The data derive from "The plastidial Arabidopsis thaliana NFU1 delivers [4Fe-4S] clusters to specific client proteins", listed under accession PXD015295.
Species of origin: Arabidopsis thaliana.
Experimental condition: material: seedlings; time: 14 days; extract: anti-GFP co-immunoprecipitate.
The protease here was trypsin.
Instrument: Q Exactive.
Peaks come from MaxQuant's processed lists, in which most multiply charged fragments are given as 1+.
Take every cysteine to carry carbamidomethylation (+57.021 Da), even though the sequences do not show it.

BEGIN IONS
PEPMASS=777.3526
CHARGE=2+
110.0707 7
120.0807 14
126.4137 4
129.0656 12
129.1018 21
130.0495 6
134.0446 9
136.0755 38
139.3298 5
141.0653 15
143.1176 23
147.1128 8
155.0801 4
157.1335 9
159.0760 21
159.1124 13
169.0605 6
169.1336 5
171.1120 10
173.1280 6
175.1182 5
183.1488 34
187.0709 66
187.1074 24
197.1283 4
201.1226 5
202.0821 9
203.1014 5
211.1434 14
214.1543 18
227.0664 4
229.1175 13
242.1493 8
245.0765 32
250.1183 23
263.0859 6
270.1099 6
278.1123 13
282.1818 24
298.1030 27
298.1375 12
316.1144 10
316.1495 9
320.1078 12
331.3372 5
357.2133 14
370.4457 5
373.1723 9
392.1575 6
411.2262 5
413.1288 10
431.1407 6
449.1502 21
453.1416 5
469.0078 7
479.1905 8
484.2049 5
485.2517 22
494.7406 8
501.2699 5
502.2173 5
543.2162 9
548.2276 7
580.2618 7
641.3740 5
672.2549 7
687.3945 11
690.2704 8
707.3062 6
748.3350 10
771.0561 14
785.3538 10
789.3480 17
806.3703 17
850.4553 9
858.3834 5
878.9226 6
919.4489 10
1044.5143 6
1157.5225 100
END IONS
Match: NYGGSVEVLSVEGED, 0.99
Chemical formula: C65H100N16O28; Calculated mass: 1552.6893 Da; Share of listed intensity explained: 32%; Backbone bonds with an ion: 11 of 14; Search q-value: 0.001; Neutral mass: 1552.691 Da; Specificity: one end was not made by the enzyme
What each peak is: 134.0446 = y1, 136.0755 = imm. Y, 202.0821 = internal GGS, 245.0765 = y2-H2O, 250.1183 = a2, 263.0859 = y2, 278.1123 = b2, 298.1030 = internal EGE-H2O, 298.1375 = internal SVE-H2O, 316.1144 = internal EGE, 316.1495 = internal SVE, 320.1078 = y3, 373.1723 = internal GSVE, 392.1575 = b4, 431.1407 = y4-H2O, 449.1502 = y4, 479.1905 = b5, 548.2276 = y5, 690.2704 = b7-NH3, 707.3062 = b7, 748.3350 = y7, 789.3480 = b8-NH3, 806.3703 = b8, 919.4489 = b9